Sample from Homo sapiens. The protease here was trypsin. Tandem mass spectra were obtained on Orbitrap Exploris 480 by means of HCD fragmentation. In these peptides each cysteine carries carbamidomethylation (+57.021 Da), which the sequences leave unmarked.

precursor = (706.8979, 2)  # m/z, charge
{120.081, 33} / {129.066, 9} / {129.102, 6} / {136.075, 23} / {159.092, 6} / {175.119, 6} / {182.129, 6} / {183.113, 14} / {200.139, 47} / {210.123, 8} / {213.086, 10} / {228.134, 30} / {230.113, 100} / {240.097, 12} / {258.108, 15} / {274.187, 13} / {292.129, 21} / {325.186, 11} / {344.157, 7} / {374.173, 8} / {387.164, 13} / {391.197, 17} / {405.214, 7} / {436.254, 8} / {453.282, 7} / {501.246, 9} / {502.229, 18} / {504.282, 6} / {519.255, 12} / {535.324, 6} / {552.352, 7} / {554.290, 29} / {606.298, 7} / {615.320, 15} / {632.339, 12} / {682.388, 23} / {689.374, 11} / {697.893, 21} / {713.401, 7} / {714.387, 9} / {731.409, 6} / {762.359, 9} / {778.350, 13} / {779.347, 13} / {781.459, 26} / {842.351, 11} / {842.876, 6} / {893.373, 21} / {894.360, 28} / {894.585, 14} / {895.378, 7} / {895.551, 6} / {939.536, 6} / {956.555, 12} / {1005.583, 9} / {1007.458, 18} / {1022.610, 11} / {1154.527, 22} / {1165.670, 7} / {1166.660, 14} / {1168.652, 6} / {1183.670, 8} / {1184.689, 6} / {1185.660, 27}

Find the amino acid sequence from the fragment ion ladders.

Precursor: m/z 706.8979; charge: 2+; neutral mass: 1411.781 Da.

Take water plus a proton (19.018) as the start and read the y series from the C-terminus:
y2 230.113: +211.095 = tentatively N + P, order unknown
y3 344.157: +114.044 = N
y5 554.290: +210.133 = tentatively L/I + P, order unknown
y6 682.388: +128.098 = K
y7 781.459: +99.071 = V
y? 1185.660: +404.201 = a stretch that the mass alone does not identify
Step from the final y ion to the whole peptide (MH+): 227.13 = tentatively A + R, or L/I + N, or Q + V, order unknown

Start at 1.007 (a proton) and follow the b series from the N-terminus:
b2 228.134: +227.127 = tentatively A + R, or L/I + N, or Q + V, order unknown
b3 391.197: +163.063 = Y
b4 519.255: +128.058 = Q
b5 632.339: +113.084 = L/I
b6 731.409: +99.070 = V
b8 956.555: +225.146 = tentatively K + P, order unknown
b10 1183.670: +227.115 = tentatively L/I + N, or Q + V, order unknown
What is left from the last b ion to MH+ less water: 211.11 = tentatively N + P, order unknown

From b 956.555, y 554.290 and the neutral mass: 97.05 = P
From b 956.555, y 344.157 and the neutral mass: 113.08 = L/I

The steps fix <227.127>YQLVKPLN<211.095>, where a mass stands for residues that they leave open. L = Leu or Ile.

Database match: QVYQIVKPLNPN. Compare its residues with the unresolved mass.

- QV: calculated 227.127, observed 227.127
- PN: calculated 211.096, observed 211.095
Total: 1411.782 Da calculated, 1411.781 Da from the precursor.

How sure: firm, 99%
Peak labels: imm(Y) 136.075; a2 200.139; b2-H2O 210.123; y2-NH3 213.086; b2 228.134; y2 230.113; int YQ 292.129; int PLN 325.186; y3 344.157; b3-NH3 374.173; b3 391.197; int YQI 405.214; int KPLN 453.282; b4-H2O 501.246; b4-NH3 502.229; int VYQI 504.282; b4 519.255; b9^2+ 535.324; y5 554.290; b5-NH3 615.320; b5 632.339; y6 682.388; p-H2O^2+ 697.893; b6-H2O 713.401; b6-NH3 714.387; b6 731.409; y7 781.459; b8-NH3 939.536; b8 956.555; b10-H2O 1165.670; b10-NH3 1166.660; b10 1183.670; y10 1185.660